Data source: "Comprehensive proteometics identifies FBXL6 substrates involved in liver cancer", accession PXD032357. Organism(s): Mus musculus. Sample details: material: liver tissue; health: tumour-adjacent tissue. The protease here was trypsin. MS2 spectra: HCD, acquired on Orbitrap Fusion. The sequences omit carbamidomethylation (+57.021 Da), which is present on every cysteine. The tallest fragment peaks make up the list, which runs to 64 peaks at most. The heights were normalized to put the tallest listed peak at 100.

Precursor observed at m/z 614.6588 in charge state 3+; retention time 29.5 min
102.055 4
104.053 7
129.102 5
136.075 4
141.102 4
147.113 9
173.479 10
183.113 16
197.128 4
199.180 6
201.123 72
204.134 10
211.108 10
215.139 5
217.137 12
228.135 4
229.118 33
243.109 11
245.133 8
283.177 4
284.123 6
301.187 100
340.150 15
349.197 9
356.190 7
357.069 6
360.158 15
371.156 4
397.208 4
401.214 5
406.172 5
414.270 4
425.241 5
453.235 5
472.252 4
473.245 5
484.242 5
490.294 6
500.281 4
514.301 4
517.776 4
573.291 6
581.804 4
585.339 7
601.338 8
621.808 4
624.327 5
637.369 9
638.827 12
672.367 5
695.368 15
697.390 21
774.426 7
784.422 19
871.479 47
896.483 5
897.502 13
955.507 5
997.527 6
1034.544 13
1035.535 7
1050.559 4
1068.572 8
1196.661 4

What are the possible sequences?
(pyro)-QVEILNQYPHFK(gg)TK
Match probability: 0.98

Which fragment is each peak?
102.055 immonium E, 129.102 y1-H2O, 136.075 immonium Y, 147.113 y1, 183.113 a2, 211.108 b2, 340.150 b3, 356.190 internal-LNQ, 406.172 internal-NQY, 425.241 a4, 453.235 b4, 490.294 y3, 517.776 y7(2+), 573.291 y8-NH3(2+), 581.804 y8(2+), 624.327 internal-PHFK(gg), 637.369 y4, 638.827 y9(2+), 695.368 y10(2+), 774.426 y5, 871.479 y6, 1034.544 y7

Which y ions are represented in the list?
y1, y3, y4, y5, y6, y7, y8, y9 and y10.

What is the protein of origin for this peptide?
Epoxide hydrolase 1 (Ephx1, Q9D379), residues 106 to 119.

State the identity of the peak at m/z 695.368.
m/z 695.368 represents y10(2+), namely the last 10 residues (LNQYPHFKTK), charge 2+.